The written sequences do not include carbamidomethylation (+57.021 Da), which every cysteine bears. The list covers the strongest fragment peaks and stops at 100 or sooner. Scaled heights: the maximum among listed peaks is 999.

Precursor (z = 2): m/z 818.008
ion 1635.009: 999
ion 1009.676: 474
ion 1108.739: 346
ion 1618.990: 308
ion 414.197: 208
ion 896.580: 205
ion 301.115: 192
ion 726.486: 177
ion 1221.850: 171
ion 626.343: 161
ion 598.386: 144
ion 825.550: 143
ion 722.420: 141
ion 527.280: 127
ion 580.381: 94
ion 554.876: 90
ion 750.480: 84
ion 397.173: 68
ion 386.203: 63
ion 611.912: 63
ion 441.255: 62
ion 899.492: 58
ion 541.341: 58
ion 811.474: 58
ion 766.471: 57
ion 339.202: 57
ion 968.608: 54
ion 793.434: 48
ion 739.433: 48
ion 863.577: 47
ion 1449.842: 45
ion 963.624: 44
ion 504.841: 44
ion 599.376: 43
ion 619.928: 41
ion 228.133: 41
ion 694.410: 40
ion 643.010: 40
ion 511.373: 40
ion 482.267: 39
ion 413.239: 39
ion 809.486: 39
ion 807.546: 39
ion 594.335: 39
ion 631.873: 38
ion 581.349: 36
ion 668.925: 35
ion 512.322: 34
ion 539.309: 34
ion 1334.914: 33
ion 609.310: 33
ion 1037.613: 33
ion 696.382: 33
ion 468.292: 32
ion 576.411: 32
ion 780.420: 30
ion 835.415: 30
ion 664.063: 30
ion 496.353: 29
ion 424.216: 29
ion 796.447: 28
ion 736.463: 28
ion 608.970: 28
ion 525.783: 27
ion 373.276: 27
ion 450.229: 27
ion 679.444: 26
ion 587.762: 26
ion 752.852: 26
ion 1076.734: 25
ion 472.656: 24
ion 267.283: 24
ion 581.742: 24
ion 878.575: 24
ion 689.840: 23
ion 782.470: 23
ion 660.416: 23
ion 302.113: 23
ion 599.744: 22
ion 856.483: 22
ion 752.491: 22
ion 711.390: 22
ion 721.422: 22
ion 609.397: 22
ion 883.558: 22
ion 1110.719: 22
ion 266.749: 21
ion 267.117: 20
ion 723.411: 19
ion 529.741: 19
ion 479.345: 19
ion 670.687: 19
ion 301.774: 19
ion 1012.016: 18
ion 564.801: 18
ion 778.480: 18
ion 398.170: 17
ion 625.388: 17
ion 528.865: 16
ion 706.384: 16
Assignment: NADLIVLAVKPQLLK, probability 0.99
Modifications: none
Intensity explained: 58%
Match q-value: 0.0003
Order taken from the database: N1-D3, P11-Q12, L13-K15
Annotation:
m/z 373.276: y3 +LLK
m/z 598.386: y5 +PQ
m/z 726.486: y6 +K
m/z 825.550: y7 +V
m/z 896.580: y8 +A
m/z 1009.676: y9 +L
m/z 1108.739: y10 +V
m/z 554.876: y10++
m/z 1334.914: y12 +LI
m/z 301.115: b3 +NAD
m/z 414.197: b4 +L
m/z 527.280: b5 +I
m/z 626.343: b6 +V
m/z 739.433: b7 +L
m/z 631.873: b12++
m/z 752.491: y14-NH3++
m/z 397.173: b4-NH3
m/z 721.422: b7-H2O
m/z 722.420: b7-NH3
m/z 793.434: b8-NH3
m/z 386.203: a4
m/z 809.486: p-NH3++
m/z 1635.009: p
m/z 339.202: int. PQL
m/z 413.239: int. ADLI

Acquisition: The proteins were cleaved with trypsin. Acquired on timsTOF Pro.